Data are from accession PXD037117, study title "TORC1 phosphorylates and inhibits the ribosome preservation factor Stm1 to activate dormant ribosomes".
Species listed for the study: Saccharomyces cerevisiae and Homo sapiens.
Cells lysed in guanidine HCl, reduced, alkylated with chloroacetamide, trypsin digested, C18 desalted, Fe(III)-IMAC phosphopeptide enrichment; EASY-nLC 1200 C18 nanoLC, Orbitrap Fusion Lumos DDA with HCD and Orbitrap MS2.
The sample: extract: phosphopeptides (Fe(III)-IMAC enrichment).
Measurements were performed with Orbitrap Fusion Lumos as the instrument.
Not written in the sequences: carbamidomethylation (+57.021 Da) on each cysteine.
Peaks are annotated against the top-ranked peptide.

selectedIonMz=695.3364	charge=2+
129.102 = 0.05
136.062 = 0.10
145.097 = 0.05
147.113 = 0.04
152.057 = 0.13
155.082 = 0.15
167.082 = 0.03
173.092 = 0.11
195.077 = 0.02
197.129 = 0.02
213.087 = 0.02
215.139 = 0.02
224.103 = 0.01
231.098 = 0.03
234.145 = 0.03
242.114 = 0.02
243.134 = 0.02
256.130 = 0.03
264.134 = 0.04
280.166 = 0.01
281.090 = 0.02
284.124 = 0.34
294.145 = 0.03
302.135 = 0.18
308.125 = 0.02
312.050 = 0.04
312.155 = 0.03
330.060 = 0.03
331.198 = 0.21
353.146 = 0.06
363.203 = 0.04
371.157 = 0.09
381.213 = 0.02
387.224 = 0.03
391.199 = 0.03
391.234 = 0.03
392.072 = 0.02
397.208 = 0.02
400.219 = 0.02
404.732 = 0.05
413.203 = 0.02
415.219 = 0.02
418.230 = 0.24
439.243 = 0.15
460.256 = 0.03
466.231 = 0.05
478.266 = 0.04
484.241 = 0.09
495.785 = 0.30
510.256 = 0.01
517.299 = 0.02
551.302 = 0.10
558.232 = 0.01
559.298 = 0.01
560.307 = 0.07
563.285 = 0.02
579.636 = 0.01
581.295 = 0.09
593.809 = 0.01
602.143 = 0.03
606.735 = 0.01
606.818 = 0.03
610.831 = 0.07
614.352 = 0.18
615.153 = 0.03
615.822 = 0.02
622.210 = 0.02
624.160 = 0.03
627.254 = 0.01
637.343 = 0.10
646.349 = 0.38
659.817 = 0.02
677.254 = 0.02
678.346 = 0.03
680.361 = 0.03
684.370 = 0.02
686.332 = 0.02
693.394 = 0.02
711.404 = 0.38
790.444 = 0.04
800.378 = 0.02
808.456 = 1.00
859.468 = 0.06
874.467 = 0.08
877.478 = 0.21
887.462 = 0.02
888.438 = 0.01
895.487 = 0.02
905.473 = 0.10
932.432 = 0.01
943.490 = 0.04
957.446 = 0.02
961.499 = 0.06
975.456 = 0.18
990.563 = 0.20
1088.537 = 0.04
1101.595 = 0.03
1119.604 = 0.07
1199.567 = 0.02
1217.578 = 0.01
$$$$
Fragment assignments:
147.113,y1
234.145,y2
331.198,y3
418.230,y4
517.299,y5
614.352,y6
711.404,y7
808.456,y8
404.732,y8++
975.456,y9
1088.537,y10
1217.578,y11
659.817,y12++
173.092,b2
302.135,b3
415.219,b4
129.102,y1-H2O
400.219,y4-H2O
693.394,y7-H2O
790.444,y8-H2O
877.478,y9-H3PO4
957.446,y9-H2O
439.243,y9-H3PO4++
990.563,y10-H3PO4
495.785,y10-H3PO4++
1119.604,y11-H3PO4
1199.567,y11-H2O
560.307,y11-H3PO4++
610.831,y12-H3PO4++
155.082,b2-H2O
284.124,b3-H2O
397.208,b4-H2O
484.241,b5-H3PO4
581.295,b6-H3PO4
678.346,b7-H3PO4
874.467,b9-H3PO4
961.499,b10-H3PO4
145.097,a2
387.224,a4
646.349,precursor-H3PO4++
686.332,precursor-H2O++
197.129,int(PV)
213.087,int(TE-H2O)
215.139,int(EI-CO)
231.098,int(TE)
243.134,int(EI)
281.090,int(IS[+79.9663])
381.213,int(PPVS)
391.234,int(PPPV)
478.266,int(PPPVS)
Top candidate: ATEIS[+79.9663]PPPVSPSK
Posterior probability: 99%
Molecular formula: C58H97N14O23P
Bond coverage: 12 of 12
Precursor neutral mass: 1388.658 Da